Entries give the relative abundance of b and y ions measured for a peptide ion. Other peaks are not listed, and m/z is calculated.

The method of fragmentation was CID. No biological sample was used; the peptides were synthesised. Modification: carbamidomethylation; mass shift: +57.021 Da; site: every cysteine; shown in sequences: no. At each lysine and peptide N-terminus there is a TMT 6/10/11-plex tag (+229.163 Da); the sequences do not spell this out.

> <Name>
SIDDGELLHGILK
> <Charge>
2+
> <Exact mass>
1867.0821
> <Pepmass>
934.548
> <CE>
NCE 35
Peak m/z	intensity	assignment
317.202	42	b(1)
376.276	553	y(1)
430.286	42	b(2)
489.360	276	y(2)
511.850	21	y(7)^2
545.313	361	b(3)
576.371	149	y(8)^2
602.444	213	y(3)
604.882	85	y(9)^2
605.319	85	b(9)^2
633.830	42	b(10)^2
659.465	553	y(4)
660.340	999	b(4)
662.395	64	y(10)^2
690.372	64	b(11)^2
717.362	85	b(5)
719.909	42	y(11)^2
746.914	64	b(12)^2
776.451	149	y(12)^2
796.524	468	y(5)
846.404	319	b(6)
909.608	234	y(6)
959.488	234	b(7)
1022.692	170	y(7)
1072.572	383	b(8)
1151.735	42	y(8)
1208.756	680	y(9)
1209.631	489	b(9)
1266.653	170	b(10)
1323.783	468	y(10)
1379.737	170	b(11)
1438.810	64	y(11)
1492.821	149	b(12)
1551.894	42	y(12)

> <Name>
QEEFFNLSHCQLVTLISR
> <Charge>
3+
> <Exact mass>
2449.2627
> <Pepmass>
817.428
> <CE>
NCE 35
Peak m/z	intensity	assignment
244.663	10	y(4)^2
262.151	90	y(2)
344.721	40	y(6)^2
358.229	60	b(1)
375.235	110	y(3)
401.263	20	y(7)^2
487.271	110	b(2)
488.319	160	y(4)
545.308	100	y(9)^2
589.367	549	y(5)
613.837	639	y(10)^2
616.314	290	b(3)
657.353	280	y(11)^2
681.338	180	b(9)^2
688.435	529	y(6)
713.895	180	y(12)^2
761.353	440	b(10)^2
763.382	450	b(4)
770.917	140	y(13)^2
801.519	490	y(7)
825.383	400	b(11)^2
844.451	40	y(14)^2
881.925	649	b(12)^2
910.451	250	b(5)
917.985	130	y(15)^2
929.578	649	y(8)
931.459	320	b(13)^2
981.983	140	b(14)^2
1024.494	539	b(6)
1038.525	360	b(15)^2
1047.028	90	y(17)^2
1089.609	999	y(9)
1095.067	100	b(16)^2
1137.578	460	b(7)
1138.583	370	b(17)^2
1224.610	500	b(8)
1226.667	420	y(10)
1313.699	190	y(11)
1361.669	50	b(9)
1426.783	20	y(12)
1540.826	10	y(13)

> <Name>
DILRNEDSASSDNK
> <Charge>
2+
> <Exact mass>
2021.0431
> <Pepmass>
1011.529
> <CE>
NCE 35
Peak m/z	intensity	assignment
345.197	30	b(1)
376.276	40	y(1)
458.281	20	b(2)
490.319	460	y(2)
543.293	20	b(7)^2
571.365	30	b(3)
605.346	30	y(3)
692.378	30	y(4)
726.350	20	y(11)^2
727.466	40	b(4)
766.873	80	b(12)^2
779.410	60	y(5)
782.892	30	y(12)^2
823.895	10	b(13)^2
839.434	999	y(13)^2
841.509	40	b(5)
850.447	30	y(6)
937.479	849	y(7)
970.552	110	b(6)
1052.506	100	y(8)
1085.579	849	b(7)
1172.611	20	b(8)
1181.548	20	y(9)
1243.648	20	b(9)
1295.591	50	y(10)
1330.680	20	b(10)
1417.712	20	b(11)
1532.739	390	b(12)
1646.782	30	b(13)
1677.860	30	y(13)

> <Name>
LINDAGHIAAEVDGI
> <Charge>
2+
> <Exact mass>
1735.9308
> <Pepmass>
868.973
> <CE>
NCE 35
Peak m/z	intensity	assignment
343.254	20	b(1)
456.338	20	b(2)
475.766	300	b(7)^2
532.261	280	y(5)
567.827	370	b(9)^2
570.381	20	b(3)
603.298	370	y(6)
641.307	999	y(13)^2
667.867	879	b(11)^2
674.336	30	y(7)
685.408	230	b(4)
717.401	360	b(12)^2
756.445	80	b(5)
774.915	819	b(13)^2
787.420	30	y(8)
803.425	350	b(14)^2
813.467	120	b(6)
924.479	20	y(9)
950.526	200	b(7)
981.500	20	y(10)
1052.537	60	y(11)
1063.610	220	b(8)
1134.647	140	b(9)
1205.684	60	b(10)
1281.607	10	y(13)
1334.727	20	b(11)
1394.691	10	y(14)

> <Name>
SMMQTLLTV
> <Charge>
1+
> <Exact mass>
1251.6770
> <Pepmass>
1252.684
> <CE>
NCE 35
Peak m/z	intensity	assignment
448.243	40	b(2)
579.283	70	b(3)
707.342	180	b(4)
808.389	330	b(5)
921.474	749	b(6)
1034.558	999	b(7)
1135.605	549	b(8)